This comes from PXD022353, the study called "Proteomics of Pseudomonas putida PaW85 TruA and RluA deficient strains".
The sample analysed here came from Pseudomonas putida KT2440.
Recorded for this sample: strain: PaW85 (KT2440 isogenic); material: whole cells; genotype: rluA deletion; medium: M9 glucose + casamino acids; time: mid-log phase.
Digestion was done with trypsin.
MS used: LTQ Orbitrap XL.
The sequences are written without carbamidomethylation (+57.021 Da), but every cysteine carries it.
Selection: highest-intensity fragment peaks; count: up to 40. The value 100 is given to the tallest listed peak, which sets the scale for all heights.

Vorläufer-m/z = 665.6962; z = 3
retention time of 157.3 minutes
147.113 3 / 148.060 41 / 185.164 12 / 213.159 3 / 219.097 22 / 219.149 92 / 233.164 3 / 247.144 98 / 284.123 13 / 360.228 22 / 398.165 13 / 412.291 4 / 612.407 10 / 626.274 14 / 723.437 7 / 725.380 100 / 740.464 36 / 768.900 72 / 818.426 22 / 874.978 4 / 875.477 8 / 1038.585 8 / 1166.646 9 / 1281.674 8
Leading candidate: VFIVSPADGATVDKTFTVK (prob. 99%)
Chemical formula: C92H147N21O28
Theoretical neutral mass: 1994.0724 Da
Intensity explained: 77%
Bonds covered: 9 of 18
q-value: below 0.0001
Source protein: DUF4399 domain-containing protein (PP_5156, Q88CM4)
Species: Pseudomonas putida
Observed mass: 1994.067 Da
Residues the ladder does not order: V1-F2, P6-A7, G9-A10, T11-D13, K14-V18
Peak assignments: {"147.11": "y1", "185.16": "int. IV-28", "213.16": "int. IV", "219.15": "a2", "247.14": "b2", "284.12": "int. PAD", "360.23": "b3", "723.44": "y6", "725.38": "y14(2+)", "768.90": "y15(2+)", "818.43": "y16(2+)", "874.98": "y17(2+)", "875.48": "y17(2+) iso1", "1038.59": "y9", "1166.65": "y11", "1281.67": "y12"}